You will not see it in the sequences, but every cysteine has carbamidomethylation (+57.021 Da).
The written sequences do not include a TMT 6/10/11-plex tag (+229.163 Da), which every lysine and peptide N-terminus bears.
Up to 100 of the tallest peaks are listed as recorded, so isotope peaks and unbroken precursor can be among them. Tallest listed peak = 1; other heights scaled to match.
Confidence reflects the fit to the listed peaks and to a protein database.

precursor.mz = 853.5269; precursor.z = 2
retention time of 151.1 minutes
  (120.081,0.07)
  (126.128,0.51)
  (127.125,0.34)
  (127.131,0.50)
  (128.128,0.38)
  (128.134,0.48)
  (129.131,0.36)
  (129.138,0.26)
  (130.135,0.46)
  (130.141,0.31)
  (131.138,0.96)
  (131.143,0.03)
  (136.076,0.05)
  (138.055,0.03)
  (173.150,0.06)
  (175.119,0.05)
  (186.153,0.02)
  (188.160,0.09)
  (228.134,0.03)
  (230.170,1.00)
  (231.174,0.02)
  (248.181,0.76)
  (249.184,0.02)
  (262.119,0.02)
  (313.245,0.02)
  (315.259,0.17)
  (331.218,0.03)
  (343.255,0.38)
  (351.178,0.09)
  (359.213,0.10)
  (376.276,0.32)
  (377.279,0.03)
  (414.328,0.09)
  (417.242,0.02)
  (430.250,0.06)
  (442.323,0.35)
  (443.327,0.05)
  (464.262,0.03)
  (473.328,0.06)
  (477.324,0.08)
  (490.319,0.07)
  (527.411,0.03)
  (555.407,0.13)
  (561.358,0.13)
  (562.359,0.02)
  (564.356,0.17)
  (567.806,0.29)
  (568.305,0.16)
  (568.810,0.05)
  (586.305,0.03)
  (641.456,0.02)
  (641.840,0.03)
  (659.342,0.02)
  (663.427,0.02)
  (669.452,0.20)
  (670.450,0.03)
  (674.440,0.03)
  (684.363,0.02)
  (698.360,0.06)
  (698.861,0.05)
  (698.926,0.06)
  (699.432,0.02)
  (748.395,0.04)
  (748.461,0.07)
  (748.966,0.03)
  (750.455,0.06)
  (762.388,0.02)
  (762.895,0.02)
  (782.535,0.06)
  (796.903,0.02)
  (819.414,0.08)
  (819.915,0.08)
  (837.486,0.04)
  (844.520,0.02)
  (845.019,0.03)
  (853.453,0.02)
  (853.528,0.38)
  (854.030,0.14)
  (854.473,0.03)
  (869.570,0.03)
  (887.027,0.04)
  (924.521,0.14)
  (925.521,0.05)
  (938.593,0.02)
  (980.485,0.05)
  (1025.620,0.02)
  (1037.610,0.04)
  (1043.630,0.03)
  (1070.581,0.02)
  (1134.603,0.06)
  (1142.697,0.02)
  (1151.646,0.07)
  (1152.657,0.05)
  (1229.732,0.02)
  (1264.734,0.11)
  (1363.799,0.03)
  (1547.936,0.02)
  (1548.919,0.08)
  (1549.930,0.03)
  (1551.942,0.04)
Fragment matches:
y1	376.28
y2	477.32
y3	564.36
y4	663.43
y5	750.46
y6	837.49
y7	924.52
y8	1037.61
y9	1151.65
y10	1264.73
y11	1363.80
b1	343.26
b2	442.32
b3	555.41
b4	669.45
b5	782.54
b6	869.57
b8	1043.63
b9	1142.70
b10	1229.73
b7-H2O	938.59
b8-H2O	1025.62
a1	315.26
a2	414.33
a3	527.41
a4	641.46
parent-H2O^2	844.52
parent-NH3^2	845.02
parent^2	853.53
internal IN	228.13
whole tag	230.17
tag reporter	126.13
tag reporter	127.13
tag reporter	127.13
tag reporter	128.13
tag reporter	128.13
tag reporter	129.13
tag reporter	129.14
tag reporter	130.14
tag reporter	130.14
tag reporter	131.14
tag reporter	131.14
whole tag isotope	231.17
y1 isotope	377.28
b2 isotope	443.33
b4 isotope	670.45
parent^2 isotope	854.03
y7 isotope	925.52
y9 isotope	1152.66
Ranking: {"LVINLSSSVSTK": "near certain, 99%"}
PTMs: only the fixed ones; Molecular formula: C70[13C]8H138N16[15N]2O23; Monoisotopic mass: 1705.0391 Da; Error: +0.1 ppm; Bond coverage: 11 of 11; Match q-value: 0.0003; Protein: Rapamycin-insensitive companion of mTOR (RICTOR, Q6R327); Neutral mass: 1705.039 Da; Residues the ladder does not order: none

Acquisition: Species of origin: Homo sapiens. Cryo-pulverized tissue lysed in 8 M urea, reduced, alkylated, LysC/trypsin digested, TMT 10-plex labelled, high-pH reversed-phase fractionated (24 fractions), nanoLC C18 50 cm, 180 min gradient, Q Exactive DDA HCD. The sample: material: lung tissue; clinical group: never-smoker lung adenocarcinoma without EGFR or ALK alteration; extract: tryptic peptides, high-pH reversed-phase fraction, global proteome; fraction: 5. The digest was prepared with trypsin. The measurements used Q Exactive as the mass spectrometer and HCD for fragmentation.